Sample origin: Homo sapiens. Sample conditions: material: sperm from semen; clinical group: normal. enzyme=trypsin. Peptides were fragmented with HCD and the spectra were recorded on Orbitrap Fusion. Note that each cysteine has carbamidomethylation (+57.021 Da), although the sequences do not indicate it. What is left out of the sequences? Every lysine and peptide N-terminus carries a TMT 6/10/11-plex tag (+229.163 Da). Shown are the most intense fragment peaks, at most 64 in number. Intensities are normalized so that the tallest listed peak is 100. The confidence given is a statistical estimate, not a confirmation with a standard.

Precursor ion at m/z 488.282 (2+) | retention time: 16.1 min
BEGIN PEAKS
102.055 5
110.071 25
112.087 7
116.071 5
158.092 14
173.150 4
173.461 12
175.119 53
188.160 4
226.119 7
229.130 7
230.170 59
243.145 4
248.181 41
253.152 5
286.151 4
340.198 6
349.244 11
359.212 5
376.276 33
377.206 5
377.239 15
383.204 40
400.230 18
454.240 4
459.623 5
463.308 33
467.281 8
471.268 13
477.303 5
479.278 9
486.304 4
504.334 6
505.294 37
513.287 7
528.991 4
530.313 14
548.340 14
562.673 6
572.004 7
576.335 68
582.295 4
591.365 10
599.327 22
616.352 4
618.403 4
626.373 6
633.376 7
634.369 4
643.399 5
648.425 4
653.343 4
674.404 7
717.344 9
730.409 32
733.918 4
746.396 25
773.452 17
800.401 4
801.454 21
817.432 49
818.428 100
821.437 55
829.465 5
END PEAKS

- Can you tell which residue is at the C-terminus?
  It is arginine (R).

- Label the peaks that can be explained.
  576.335	b3
230.170	whole tag
175.119	y1
383.204	y4-NH3
505.294	b2
730.409	b5
599.327	y6
801.454	b6
400.230	y4
773.452	a6
377.239	b1
158.092	y1-NH3
548.340	a3
471.268	y5
349.244	a1
479.278	prec-H2O++
112.087	immonium R-NH3
226.119	int. APG
229.130	y2-NH3
477.303	a2
454.240	y5-NH3
582.295	y6-NH3
286.151	y3-NH3

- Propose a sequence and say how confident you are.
  #1 FQAPGAR	very high, 99%

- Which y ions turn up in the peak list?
  y1, y4, y5 and y6.

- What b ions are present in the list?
  b1, b2, b3, b5 and b6.

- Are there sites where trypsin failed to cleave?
  The peptide contains none.

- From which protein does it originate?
  Aldehyde dehydrogenase family 16 member A1 (ALDH16A1, Q8IZ83), residues 536 to 542.